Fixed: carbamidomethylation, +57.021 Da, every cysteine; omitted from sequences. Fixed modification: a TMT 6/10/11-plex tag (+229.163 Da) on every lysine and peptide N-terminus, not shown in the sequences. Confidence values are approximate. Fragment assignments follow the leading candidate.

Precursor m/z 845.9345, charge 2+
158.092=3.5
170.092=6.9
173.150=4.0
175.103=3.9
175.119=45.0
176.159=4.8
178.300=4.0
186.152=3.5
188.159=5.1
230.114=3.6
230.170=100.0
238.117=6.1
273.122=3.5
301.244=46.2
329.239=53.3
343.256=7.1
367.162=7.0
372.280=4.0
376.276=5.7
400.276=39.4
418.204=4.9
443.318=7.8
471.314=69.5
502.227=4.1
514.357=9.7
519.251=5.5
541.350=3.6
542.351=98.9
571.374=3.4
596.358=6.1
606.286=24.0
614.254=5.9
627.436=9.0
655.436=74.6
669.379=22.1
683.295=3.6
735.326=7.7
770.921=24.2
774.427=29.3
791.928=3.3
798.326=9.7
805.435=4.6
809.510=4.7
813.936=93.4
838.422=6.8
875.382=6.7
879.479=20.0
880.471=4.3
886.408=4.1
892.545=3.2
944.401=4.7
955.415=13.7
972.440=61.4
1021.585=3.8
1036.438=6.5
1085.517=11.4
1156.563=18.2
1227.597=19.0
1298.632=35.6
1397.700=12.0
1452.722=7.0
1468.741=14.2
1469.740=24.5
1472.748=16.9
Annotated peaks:
* 158.092 = y1-17
* 175.119 = y1
* 230.114 = TQ internal
* 230.170 = whole tag
* 273.122 = y2-17
* 301.244 = a1
* 329.239 = b1
* 372.280 = a2
* 400.276 = b2
* 418.204 = y3
* 443.318 = a3
* 471.314 = b3
* 502.227 = y4-17
* 514.357 = a4
* 519.251 = y4
* 542.351 = b4
* 606.286 = y5
* 627.436 = a5
* 655.436 = b5
* 735.326 = y6
* 809.510 = b7
* 813.936 = parent-64(2+)
* 875.382 = y8-64
* 892.545 = b8-64
* 972.440 = y9-64
* 1021.585 = b9-64
* 1036.438 = y9
* 1085.517 = y10-64
* 1156.563 = y11-64
* 1227.597 = y12-64
* 1298.632 = y13-64
Candidates:
* VAAALPGM(+15.99)ESTQDR | 99%
Modified residues: oxidation on M8
Formula: C67[13C]4H120N19[15N]O25S
Calculated monoisotopic mass: 1689.8559 Da
Mass error: -0.8 ppm
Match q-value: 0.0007
Order not shown by the fragments: P6-G7, Q12-D13

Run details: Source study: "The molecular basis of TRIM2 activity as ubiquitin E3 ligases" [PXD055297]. The study's record names Homo sapiens and Mus musculus. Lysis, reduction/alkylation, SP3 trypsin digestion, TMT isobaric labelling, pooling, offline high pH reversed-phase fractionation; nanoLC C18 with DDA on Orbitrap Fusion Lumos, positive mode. Sample details: method: TMT isobaric labelling, high pH reversed-phase fractionation, nanoLC-MS/MS DDA; fraction: fraction 10. Peptides were produced with trypsin as the protease. The spectra were recorded with HCD fragmentation.